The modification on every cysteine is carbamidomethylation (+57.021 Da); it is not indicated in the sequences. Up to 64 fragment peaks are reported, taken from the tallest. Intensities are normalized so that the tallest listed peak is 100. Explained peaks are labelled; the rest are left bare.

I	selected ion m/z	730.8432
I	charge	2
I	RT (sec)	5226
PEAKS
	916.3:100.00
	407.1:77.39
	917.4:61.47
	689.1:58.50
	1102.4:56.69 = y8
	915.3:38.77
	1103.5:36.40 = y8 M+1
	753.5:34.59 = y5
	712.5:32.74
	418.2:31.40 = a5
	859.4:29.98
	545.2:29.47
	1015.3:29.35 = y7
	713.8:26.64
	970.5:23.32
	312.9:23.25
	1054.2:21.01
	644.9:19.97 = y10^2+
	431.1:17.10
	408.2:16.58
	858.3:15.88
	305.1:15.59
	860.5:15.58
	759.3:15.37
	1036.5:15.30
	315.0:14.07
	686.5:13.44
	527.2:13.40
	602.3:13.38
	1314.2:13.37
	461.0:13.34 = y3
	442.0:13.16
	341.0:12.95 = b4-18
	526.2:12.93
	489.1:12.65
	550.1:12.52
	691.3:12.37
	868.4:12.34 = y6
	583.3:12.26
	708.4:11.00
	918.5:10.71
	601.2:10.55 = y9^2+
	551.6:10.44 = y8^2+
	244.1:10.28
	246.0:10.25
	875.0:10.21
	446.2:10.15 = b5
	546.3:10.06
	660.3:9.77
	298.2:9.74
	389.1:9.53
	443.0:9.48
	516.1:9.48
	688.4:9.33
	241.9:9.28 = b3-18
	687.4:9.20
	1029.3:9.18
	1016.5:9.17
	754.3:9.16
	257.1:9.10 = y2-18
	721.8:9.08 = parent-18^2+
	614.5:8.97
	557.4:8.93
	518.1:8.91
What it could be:
1) GDSVSFDEYWKK [0.90]
Modified residues: none | Matched intensity: 24% | Bonds covered: 7 of 11 | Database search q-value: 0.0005

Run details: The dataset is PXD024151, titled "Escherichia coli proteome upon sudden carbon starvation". Species: Escherichia coli. The study compares the proteome of Escherichia coli in exponential growth in LB with cells that were suddenly shifted to carbon-free M9 salts for 4 hours. Each condition has two biological replicates, analysed label-free. Cells lysed in urea/SDS with bead beating, reduced, alkylated, S-trap trypsin digestion, C18 desalting; nano reversed-phase C18 LC, 150 min gradient, LTQ Orbitrap Elite data-dependent top-20 CID. Protein cleavage by trypsin. The measurements used LTQ Orbitrap Elite as the mass spectrometer and CID for fragmentation. Fragment tolerance: 0.5 m/z.